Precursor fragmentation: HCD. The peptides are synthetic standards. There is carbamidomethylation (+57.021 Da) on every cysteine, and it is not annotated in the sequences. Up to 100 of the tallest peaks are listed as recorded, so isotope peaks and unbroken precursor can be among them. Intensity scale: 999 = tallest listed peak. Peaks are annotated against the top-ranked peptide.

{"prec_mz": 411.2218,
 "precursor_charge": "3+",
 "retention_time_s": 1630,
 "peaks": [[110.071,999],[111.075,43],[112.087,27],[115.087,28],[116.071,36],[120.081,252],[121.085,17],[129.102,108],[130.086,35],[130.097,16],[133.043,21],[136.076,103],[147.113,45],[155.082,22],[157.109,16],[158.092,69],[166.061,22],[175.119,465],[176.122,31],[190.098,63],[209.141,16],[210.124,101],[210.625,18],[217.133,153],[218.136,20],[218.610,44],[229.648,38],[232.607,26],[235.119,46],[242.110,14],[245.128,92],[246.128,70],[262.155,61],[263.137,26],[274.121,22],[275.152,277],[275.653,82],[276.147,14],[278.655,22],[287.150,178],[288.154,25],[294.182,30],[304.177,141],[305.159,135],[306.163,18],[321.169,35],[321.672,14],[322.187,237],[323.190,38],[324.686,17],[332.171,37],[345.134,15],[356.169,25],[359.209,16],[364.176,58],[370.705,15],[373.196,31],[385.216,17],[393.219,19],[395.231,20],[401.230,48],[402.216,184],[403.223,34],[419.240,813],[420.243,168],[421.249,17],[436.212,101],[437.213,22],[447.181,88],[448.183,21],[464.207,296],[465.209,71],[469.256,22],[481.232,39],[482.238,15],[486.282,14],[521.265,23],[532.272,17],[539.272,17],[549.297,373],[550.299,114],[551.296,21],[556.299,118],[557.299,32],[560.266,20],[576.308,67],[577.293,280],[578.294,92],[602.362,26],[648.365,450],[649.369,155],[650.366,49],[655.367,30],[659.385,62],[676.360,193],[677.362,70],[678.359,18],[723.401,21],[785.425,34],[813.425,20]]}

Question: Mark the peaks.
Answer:
110.071,imm(H)
111.075,imm(H) M+1
112.087,imm(R-NH3)
120.081,imm(F)
121.085,imm(F) M+1
133.043,imm(C(cam))
157.109,y1-H2O
158.092,y1-NH3
175.119,y1
176.122,y1 M+1
210.124,y3++
210.625,y3++ M+1
217.133,int(PF-CO)
218.136,int(PF-CO) M+1
232.607,b3++
235.119,int(HP)
245.128,int(PF)
246.128,int(CI-CO)
274.121,int(CI)
278.655,y4++
287.150,b2-NH3
288.154,b2-NH3 M+1
304.177,b2
305.159,y2-NH3
306.163,y2-NH3 M+1
322.187,y2
323.190,y2 M+1
401.230,y3-H2O
402.216,y3-NH3
403.223,y3-NH3 M+1
419.240,y3
420.243,y3 M+1
421.249,y3 M+2
436.212,a3
437.213,a3 M+1
447.181,b3-NH3
448.183,b3-NH3 M+1
464.207,b3
465.209,b3 M+1
539.272,y4-NH3
549.297,a4
550.299,a4 M+1
556.299,y4
557.299,y4 M+1
560.266,b4-NH3
577.293,b4
578.294,b4 M+1
648.365,a5
649.369,a5 M+1
655.367,y5
676.360,b5
677.362,b5 M+1
785.425,a6
813.425,b6

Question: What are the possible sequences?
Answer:
1. FRCIVHPFR - secure, 99%

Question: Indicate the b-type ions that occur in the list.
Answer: b2, b3, b4, b5 and b6.